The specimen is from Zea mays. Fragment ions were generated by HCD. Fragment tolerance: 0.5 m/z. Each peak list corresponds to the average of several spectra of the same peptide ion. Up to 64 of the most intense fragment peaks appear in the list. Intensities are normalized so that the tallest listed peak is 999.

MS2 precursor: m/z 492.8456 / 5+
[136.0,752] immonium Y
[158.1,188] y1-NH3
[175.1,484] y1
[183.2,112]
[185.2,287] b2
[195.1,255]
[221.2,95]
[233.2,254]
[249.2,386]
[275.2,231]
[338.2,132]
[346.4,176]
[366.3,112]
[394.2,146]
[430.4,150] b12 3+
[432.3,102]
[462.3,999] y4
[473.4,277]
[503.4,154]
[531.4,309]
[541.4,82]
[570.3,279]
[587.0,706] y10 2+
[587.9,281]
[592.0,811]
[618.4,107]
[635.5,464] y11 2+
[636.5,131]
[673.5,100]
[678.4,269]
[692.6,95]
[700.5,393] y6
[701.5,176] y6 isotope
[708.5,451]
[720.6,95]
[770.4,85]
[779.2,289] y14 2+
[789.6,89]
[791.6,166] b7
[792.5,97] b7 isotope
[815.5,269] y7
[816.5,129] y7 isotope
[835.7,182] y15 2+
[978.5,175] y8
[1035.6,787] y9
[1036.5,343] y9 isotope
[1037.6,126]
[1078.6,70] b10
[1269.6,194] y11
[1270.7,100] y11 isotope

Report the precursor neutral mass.
2459.192 Da, calculated as (m/z − 1.00728) × 5.

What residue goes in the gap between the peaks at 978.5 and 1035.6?
The interval measures 57.1 and matches glycine (G), residue mass 57.0.

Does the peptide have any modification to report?
Modifications to report: none.

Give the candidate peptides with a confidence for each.
IANAHHFISSLPHGYDTHVGMR, probability 99%

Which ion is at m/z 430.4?
m/z: 430.4 | Ion: b12 3+ | Description: the first 12 residues (IANAHHFISSLP), charge 3+

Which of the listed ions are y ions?
y1, y4, y6, y7, y8, y9, y10, y11, y14 and y15.

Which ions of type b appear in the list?
b2, b7, b10 and b12.